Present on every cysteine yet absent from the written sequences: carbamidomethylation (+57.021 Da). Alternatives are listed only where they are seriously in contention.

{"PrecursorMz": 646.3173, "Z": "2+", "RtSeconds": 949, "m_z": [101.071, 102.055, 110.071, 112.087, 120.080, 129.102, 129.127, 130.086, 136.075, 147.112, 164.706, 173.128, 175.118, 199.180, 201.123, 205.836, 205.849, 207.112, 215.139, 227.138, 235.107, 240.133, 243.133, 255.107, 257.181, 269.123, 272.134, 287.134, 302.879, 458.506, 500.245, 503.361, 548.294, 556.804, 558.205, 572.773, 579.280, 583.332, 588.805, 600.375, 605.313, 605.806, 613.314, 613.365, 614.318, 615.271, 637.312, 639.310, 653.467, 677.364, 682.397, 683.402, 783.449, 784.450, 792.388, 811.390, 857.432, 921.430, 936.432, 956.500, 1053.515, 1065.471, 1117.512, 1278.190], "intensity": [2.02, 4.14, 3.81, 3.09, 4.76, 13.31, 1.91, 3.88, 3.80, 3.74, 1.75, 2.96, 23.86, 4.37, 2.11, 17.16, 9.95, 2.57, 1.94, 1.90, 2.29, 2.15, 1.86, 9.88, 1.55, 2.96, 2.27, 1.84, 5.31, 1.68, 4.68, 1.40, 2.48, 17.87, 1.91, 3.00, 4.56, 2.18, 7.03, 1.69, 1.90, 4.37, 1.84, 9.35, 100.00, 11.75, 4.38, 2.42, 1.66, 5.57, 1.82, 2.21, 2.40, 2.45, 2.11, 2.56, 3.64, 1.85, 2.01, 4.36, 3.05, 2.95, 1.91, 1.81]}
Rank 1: DRVEDLM[Oxidation]LER
P(correct): 99%
Calculated mass: 1290.6238 Da; Precursor error: -2.9 ppm; Matched intensity: 61%; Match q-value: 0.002; Taxon: Mus musculus; Order not shown by the fragments: L6-E9
Assignments: immonium E = 102.055; immonium R-NH3 = 112.087; y(1) = 175.118; b(2)-NH3 = 255.107; b(2) = 272.134; y(2)-NH3 = 287.134; b(4) = 500.245; y(9)-CH4SO++ = 556.804; y(9)++ = 588.805; y(5)-CH4SO = 613.365; parent-CH4SO++ = 614.318; b(5) = 615.271; parent-H2O++ = 637.312; y(5) = 677.364; y(6) = 792.388; b(7)-CH4SO = 811.390; y(7)-CH4SO = 857.432; y(7) = 921.430; y(8)-CH4SO = 956.500; b(9)-CH4SO = 1053.515; b(9) = 1117.512

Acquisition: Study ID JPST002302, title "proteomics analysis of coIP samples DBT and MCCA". Taxonomy: Mus musculus. Conditions of this sample: genotype: wild type; treatment: anti-DBT antibody pull-down. The proteins had been digested by trypsin. Precursors were fragmented using HCD; instrument: Q Exactive.